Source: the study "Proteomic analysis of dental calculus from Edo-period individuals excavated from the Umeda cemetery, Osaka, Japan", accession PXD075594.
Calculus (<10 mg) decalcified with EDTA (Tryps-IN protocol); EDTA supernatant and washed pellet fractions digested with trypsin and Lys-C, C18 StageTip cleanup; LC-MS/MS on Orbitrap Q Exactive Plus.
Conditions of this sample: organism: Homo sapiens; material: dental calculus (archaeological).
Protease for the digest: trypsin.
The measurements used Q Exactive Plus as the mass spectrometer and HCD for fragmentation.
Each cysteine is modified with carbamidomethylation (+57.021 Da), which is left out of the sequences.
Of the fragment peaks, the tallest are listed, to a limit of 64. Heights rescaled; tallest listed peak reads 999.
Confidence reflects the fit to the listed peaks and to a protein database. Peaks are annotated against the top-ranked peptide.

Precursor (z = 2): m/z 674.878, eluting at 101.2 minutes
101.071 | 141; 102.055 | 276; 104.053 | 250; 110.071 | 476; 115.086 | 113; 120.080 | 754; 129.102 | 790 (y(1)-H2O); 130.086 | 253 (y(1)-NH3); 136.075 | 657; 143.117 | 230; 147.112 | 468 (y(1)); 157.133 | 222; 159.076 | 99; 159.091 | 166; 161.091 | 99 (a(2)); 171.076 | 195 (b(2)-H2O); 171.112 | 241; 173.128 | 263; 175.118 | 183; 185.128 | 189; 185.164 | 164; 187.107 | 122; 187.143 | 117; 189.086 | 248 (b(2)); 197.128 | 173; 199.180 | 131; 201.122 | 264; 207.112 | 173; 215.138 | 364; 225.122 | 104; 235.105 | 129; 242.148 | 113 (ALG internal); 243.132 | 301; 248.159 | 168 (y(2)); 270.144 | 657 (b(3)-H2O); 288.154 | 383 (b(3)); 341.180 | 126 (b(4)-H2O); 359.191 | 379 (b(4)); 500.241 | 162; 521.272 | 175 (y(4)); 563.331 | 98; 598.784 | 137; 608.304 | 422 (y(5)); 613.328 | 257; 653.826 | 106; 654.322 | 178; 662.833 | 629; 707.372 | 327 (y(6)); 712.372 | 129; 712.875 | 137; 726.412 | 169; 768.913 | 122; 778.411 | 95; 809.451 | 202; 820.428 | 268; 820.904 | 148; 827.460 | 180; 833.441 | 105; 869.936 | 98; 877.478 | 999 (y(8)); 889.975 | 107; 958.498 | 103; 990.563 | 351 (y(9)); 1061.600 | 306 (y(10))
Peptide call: STVALGLVSCLTK
Est. probability: 0.99
Other contenders: nothing close
Mods: only the fixed ones | Elemental formula: C58H105N15O19S | Calculated mass: 1347.7432 Da